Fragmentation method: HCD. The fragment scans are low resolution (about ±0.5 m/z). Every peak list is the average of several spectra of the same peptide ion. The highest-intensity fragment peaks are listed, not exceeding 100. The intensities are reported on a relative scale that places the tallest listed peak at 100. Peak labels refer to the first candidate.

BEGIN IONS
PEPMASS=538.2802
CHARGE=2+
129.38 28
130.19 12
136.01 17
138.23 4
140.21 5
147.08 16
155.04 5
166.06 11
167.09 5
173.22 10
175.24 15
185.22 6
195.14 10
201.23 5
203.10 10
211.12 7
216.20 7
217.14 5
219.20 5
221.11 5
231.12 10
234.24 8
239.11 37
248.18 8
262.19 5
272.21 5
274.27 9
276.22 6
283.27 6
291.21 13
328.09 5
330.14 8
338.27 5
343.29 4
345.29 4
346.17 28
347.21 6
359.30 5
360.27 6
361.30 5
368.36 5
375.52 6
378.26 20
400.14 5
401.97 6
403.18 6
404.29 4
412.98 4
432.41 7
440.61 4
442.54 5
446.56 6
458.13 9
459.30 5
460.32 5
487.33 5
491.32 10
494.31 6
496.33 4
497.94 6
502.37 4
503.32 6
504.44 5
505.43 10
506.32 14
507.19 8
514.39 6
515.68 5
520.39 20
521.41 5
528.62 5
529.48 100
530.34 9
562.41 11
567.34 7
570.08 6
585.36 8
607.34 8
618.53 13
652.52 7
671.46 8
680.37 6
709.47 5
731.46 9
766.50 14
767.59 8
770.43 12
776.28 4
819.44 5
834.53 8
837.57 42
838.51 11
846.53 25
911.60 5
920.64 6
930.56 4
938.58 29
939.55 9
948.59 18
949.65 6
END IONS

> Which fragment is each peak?
m/z 529.48: prec-H2O++
m/z 837.57: y9
m/z 239.11: b2
m/z 938.58: y10
m/z 378.26: y4
m/z 147.08: y1
m/z 766.50: y8
m/z 291.21: y3
m/z 838.51: y9 isotope
m/z 562.41: y6
m/z 491.32: y5
m/z 939.55: y10 isotope
m/z 767.59: y8 isotope
m/z 234.24: y2
m/z 585.36: b6
m/z 216.20: y2-H2O
m/z 211.12: a2
m/z 567.34: b6-H2O
m/z 920.64: y10-H2O
m/z 514.39: b5
m/z 680.37: b7-H2O
m/z 360.27: y4-H2O
m/z 221.11: b2-H2O
m/z 911.60: b10-H2O
m/z 709.47: y7
m/z 496.33: b5-H2O

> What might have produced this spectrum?
HTAGFALSGSK
Confidence in the match: very strong

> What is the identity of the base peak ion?
That peak, m/z 529.48, is prec-H2O++: the whole peptide after loss of water.

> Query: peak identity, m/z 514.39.
That's b5 at m/z 514.39, in other words the first 5 residues (HTAGF), charge 1+.